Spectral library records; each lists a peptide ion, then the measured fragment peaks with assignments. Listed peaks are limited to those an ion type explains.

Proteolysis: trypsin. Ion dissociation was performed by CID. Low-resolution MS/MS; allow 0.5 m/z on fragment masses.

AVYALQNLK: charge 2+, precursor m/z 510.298
#1 ion at 171.08, 55 b2
#2 ion at 334.20, 113 b3
#3 ion at 374.31, 107 y3
#4 ion at 377.24, 44 a4
#5 ion at 405.27, 177 b4
#6 ion at 406.29, 22 b4 M+1
#7 ion at 425.29, 999 y7²⁺
#8 ion at 484.37, 48 y4-H2O
#9 ion at 490.33, 46 a5
#10 ion at 501.14, 244 p-H2O²⁺
#11 ion at 502.23, 267 y4
#12 ion at 503.10, 15 y4 M+1
#13 ion at 518.32, 70 b5
#14 ion at 615.46, 353 y5
#15 ion at 616.51, 17 y5 M+1
#16 ion at 646.44, 66 b6
#17 ion at 647.52, 18 b6 M+1
#18 ion at 686.50, 306 y6
#19 ion at 760.51, 25 b7
#20 ion at 832.54, 21 y7-NH3
#21 ion at 849.57, 743 y7
#22 ion at 850.55, 33 y7 M+1
#23 ion at 856.54, 27 b8-NH3
#24 ion at 873.56, 81 b8
#25 ion at 874.51, 16 b8 M+1
Probability correct: 0.99

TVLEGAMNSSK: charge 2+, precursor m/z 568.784
#1 ion at 173.10, 112 a2
#2 ion at 201.08, 162 b2
#3 ion at 234.21, 30 y2
#4 ion at 314.17, 95 b3
#5 ion at 321.27, 36 y3
#6 ion at 425.35, 32 b4-H2O
#7 ion at 435.31, 88 y4
#8 ion at 443.30, 156 b4
#9 ion at 468.79, 654 y9²⁺
#10 ion at 500.34, 34 b5
#11 ion at 553.41, 74 b6-H2O
#12 ion at 637.41, 89 y6
#13 ion at 694.40, 566 y7
#14 ion at 695.36, 47 y7 M+1
#15 ion at 702.34, 48 b7
#16 ion at 823.46, 404 y8
#17 ion at 824.45, 41 y8 M+1
#18 ion at 903.54, 31 b9
#19 ion at 936.56, 999 y9
#20 ion at 937.47, 127 y9 M+1
Probability correct: 0.99

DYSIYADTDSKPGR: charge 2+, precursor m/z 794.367
#1 ion at 251.05, 100 a2
#2 ion at 329.18, 413 y3
#3 ion at 348.07, 411 b3-H2O
#4 ion at 366.15, 133 b3
#5 ion at 451.25, 49 a4
#6 ion at 457.43, 102 y4
#7 ion at 461.21, 225 b4-H2O
#8 ion at 462.26, 47 b4-H2O M+1
#9 ion at 479.28, 51 b4
#10 ion at 544.34, 612 y5
#11 ion at 545.30, 149 y5 M+1
#12 ion at 555.28, 168 y10²⁺
#13 ion at 612.06, 235 y11²⁺
#14 ion at 614.43, 42 a5
#15 ion at 624.37, 57 b5-H2O
#16 ion at 642.44, 112 b5
#17 ion at 655.57, 529 y12²⁺
#18 ion at 659.41, 159 y6
#19 ion at 660.50, 55 y6 M+1
#20 ion at 695.43, 42 b6-H2O
#21 ion at 713.50, 55 b6
#22 ion at 737.16, 743 y13²⁺
#23 ion at 742.58, 47 y7-H2O
#24 ion at 760.50, 504 y7
#25 ion at 761.56, 184 y7 M+1
#26 ion at 785.59, 600 p-H2O²⁺
#27 ion at 828.49, 81 b7
#28 ion at 857.56, 51 y8-H2O
#29 ion at 875.53, 494 y8
#30 ion at 876.54, 269 y8 M+1
#31 ion at 911.53, 37 b8-H2O
#32 ion at 928.62, 70 y9-H2O
#33 ion at 929.58, 90 b8
#34 ion at 946.65, 718 y9
#35 ion at 947.56, 311 y9 M+1
#36 ion at 1026.44, 72 b9-H2O
#37 ion at 1044.59, 102 b9
#38 ion at 1045.49, 53 b9 M+1
#39 ion at 1109.63, 999 y10
#40 ion at 1110.67, 479 y10 M+1
#41 ion at 1113.54, 39 b10-H2O
#42 ion at 1131.52, 94 b10
#43 ion at 1132.62, 47 b10 M+1
#44 ion at 1222.70, 53 y11
#45 ion at 1223.73, 44 y11 M+1
#46 ion at 1241.72, 38 b11-H2O
#47 ion at 1259.72, 38 b11
#48 ion at 1309.89, 106 y12
#49 ion at 1310.73, 36 y12 M+1
Probability correct: 0.99